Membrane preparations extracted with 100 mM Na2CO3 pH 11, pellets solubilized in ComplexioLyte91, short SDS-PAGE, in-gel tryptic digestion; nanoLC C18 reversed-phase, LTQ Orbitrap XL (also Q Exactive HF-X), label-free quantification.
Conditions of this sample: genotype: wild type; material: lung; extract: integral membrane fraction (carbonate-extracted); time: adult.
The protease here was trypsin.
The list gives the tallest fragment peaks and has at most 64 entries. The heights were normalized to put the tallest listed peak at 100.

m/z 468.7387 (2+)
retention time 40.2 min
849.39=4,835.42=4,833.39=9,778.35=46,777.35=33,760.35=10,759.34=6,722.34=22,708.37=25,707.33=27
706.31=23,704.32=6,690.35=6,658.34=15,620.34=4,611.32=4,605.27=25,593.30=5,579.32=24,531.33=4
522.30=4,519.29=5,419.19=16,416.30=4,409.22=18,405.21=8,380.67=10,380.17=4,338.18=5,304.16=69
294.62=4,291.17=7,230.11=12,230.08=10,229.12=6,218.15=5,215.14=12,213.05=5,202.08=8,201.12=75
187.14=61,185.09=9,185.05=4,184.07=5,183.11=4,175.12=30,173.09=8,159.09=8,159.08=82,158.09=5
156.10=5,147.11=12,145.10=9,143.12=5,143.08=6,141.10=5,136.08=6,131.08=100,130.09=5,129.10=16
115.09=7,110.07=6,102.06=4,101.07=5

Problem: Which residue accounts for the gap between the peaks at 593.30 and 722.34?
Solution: The peaks are 129.04 apart, matching glutamate (E) with residue mass 129.04.

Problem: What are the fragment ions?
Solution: 201.12 y2-NH3, 187.14 a2, 722.34 y6, 129.10 y1-H2O, 658.34 y6-CH4SO, 215.14 b2, 147.11 y1, 704.32 y6-H2O, 130.09 y1-NH3, 593.30 y5, 218.15 y2, 102.06 Imm-E, 835.42 y7

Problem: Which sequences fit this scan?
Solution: TLEM(ox)EVAK (secure, 99%)

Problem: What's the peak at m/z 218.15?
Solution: The annotation at m/z 218.15 is y2, which stands for the last 2 residues (AK), charge 1+.

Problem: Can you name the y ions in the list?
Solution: y1, y2, y5, y6 and y7.

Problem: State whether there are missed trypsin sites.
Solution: None were missed.